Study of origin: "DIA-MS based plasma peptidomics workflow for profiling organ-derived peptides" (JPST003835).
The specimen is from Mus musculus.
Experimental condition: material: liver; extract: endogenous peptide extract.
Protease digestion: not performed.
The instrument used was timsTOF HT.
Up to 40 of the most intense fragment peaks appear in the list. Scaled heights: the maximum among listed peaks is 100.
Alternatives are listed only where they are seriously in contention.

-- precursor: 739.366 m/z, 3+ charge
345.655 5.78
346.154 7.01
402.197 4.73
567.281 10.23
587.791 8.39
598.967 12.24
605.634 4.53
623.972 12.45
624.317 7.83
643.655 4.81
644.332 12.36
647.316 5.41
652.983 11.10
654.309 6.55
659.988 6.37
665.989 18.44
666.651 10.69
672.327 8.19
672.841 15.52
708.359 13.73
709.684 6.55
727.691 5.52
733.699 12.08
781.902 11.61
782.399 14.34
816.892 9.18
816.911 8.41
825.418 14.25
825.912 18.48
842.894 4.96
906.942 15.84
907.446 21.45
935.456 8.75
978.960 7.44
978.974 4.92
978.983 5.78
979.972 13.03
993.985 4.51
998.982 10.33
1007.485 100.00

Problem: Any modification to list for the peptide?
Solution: No modifications to list.

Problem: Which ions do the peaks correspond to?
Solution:
  345.655 b6^2+
  402.197 b7^2+
  567.281 y6
  587.791 b11^2+
  644.332 b12^2+
  654.309 y7
  672.841 b13^2+
  708.359 b14^2+
  733.699 precursor-NH3^3+
  781.902 b15^2+
  782.399 b15^2+ isotope
  816.892 b16-NH3^2+
  825.418 b16^2+
  825.912 b16^2+ isotope
  906.942 b17^2+
  907.446 b17^2+ isotope
  935.456 b18^2+
  978.974 b19^2+
  998.982 b20-NH3^2+
  1007.485 b20^2+

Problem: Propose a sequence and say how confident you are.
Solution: HHSAQELAGSRIGAFSYGSGLA
Conf.: 0.99